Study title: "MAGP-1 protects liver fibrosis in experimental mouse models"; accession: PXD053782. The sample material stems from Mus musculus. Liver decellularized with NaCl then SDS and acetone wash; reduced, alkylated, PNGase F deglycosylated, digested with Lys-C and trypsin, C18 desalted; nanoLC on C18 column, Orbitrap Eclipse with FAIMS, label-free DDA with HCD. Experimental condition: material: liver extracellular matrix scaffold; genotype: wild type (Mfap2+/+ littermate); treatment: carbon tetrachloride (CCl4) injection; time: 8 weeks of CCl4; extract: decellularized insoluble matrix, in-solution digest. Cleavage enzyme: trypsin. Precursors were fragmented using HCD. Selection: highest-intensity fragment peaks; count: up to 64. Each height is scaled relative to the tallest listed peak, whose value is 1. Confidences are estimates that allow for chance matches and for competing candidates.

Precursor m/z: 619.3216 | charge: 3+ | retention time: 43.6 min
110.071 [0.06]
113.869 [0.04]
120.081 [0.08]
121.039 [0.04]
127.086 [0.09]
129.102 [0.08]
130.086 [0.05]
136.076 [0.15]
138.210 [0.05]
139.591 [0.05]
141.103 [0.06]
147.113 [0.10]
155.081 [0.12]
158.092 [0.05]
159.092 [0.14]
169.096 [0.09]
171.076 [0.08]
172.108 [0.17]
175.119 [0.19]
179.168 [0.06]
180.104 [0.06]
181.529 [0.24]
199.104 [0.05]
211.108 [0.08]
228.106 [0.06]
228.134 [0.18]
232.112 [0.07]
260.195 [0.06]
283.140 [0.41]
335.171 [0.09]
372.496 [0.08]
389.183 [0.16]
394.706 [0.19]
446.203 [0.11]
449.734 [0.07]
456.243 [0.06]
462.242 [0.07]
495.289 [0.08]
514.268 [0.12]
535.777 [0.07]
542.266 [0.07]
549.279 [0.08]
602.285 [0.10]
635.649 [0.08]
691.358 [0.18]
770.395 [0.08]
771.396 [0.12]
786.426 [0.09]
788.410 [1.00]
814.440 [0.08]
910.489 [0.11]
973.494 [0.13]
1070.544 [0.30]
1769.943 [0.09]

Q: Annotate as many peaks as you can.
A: 175.119 -> y1 | 549.279 -> y4 | 691.358 -> y6 | 788.410 -> y7 | 394.706 -> y7++ | 973.494 -> y9 | 1070.544 -> y10 | 535.777 -> y10++ | 228.134 -> b2 | 495.289 -> b5 | 786.426 -> b7 | 158.092 -> y1-NH3 | 770.395 -> y7-H2O | 771.396 -> y7-NH3 | 449.734 -> y8-H2O++ | 211.108 -> b2-NH3 | 127.086 -> int(GP-CO) | 141.103 -> int(PA-CO) | 155.081 -> int(GP) | 169.096 -> int(PA) | 283.140 -> int(QPG) | 389.183 -> int(PYQ) | 446.203 -> int(GPYQ) | 136.076 -> imm. Y

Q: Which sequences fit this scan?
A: VQLGPYQPGQPAAC(+57.02)TLR
Certainty: high